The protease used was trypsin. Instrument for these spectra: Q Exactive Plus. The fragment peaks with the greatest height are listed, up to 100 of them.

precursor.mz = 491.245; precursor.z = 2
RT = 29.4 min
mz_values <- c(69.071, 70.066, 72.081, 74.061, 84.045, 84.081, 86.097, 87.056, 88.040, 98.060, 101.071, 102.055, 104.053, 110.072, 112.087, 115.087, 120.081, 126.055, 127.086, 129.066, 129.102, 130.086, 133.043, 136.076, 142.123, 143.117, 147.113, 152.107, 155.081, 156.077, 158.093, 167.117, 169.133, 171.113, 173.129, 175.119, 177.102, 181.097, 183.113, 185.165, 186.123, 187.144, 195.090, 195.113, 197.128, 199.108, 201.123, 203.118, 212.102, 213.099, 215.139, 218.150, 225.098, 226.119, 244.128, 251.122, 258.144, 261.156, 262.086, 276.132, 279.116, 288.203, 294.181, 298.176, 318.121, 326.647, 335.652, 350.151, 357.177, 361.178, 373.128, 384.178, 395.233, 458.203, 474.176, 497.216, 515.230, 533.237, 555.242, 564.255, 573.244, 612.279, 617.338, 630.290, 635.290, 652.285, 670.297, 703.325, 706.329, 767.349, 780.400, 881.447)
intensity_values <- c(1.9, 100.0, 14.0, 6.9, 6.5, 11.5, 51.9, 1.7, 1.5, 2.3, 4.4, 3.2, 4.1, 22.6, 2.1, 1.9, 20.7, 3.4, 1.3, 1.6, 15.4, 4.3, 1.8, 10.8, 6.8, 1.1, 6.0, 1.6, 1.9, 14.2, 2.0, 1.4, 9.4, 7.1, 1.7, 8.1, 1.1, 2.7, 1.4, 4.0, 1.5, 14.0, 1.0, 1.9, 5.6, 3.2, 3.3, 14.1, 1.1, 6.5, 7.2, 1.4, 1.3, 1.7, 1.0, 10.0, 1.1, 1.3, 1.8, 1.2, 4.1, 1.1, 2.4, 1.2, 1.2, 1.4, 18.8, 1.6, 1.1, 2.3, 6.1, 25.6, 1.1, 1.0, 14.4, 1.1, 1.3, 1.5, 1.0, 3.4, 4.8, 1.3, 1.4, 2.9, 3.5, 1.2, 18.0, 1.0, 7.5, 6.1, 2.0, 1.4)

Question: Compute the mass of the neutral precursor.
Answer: 980.475 Da. Working: subtract the proton mass 1.00728 from the m/z, then multiply by 2.

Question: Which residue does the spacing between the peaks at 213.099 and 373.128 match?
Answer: The two peaks differ by 160.029; this matches cysteine (C) with carbamidomethylation, residue mass 160.031.

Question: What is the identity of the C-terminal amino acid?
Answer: Histidine, symbol H.

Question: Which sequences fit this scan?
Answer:
- ITPPVTC(cam)GH, near certain, 99%

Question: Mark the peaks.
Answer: immonium P 70.066, immonium L/I 86.097, y_7++ 384.178, immonium H 110.072, y_6++ 335.652, y_6+ 670.297, y_4+ 474.176, y_1+ 156.077, a_2+ 187.144, immonium V 72.081, b_2+ 215.139, internal-TP-CO 171.113, immonium T 74.061, y_2+ 213.099, y_3+ 373.128, y_7+ 767.349, b_2-H2O+ 197.128, y_5+ 573.244, internal-VT 201.123, internal-TP 199.108, internal-TP-H2O 181.097, b_3-H2O+ 294.181, internal-PP 195.113, internal-TC(cam) 262.086, immonium C(cam) 133.043, internal-VT-CO 173.129, internal-PP-CO 167.117, y_6-H2O++ 326.647, internal-VT-H2O 183.113, internal-PPVTC(cam)G 612.279, internal-PVTC(cam)G 515.230, y_6-H2O+ 652.285, internal-PVT 298.176, internal-PVTC(cam) 458.203